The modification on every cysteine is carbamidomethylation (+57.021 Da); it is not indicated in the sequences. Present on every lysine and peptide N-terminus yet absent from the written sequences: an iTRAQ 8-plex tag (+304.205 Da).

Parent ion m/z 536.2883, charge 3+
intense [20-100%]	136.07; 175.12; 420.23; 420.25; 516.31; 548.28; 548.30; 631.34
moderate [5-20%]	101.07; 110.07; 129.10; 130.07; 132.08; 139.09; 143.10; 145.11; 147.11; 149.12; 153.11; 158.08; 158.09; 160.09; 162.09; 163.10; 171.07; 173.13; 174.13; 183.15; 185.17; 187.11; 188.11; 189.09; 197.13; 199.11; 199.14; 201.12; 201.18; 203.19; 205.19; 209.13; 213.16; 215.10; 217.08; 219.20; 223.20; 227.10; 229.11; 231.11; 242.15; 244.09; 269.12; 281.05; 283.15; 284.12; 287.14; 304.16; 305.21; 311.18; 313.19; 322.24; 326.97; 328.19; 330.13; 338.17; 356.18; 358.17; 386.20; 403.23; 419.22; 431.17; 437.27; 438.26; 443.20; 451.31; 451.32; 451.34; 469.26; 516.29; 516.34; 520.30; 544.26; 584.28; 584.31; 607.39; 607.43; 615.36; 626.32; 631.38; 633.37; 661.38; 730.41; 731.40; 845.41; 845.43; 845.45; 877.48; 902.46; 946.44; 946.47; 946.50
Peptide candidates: {"DQITDVDLVER": "99%"}
Calculated mass: 1605.8517 Da
Bonds covered: 10 of 10
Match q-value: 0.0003
Observed mass: 1605.843 Da
Peak labels:
548.30 b2
420.25 b1
175.12 y1
631.34 y5
516.31 y4
158.09 y1-NH3
730.41 y6
946.47 y8
520.30 a2
661.38 b3
845.43 y7
403.23 y3
330.13 int. DVD
328.19 int. VDL
101.07 imm. Q
287.14 y2-NH3
304.16 y2
386.20 y3-NH3

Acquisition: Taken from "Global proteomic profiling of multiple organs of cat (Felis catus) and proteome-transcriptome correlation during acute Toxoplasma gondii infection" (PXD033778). organism=Felis catus. Recorded for this sample: time: 7 days post-infection. Digestion was done with trypsin. Instrument for these spectra: TripleTOF 5600.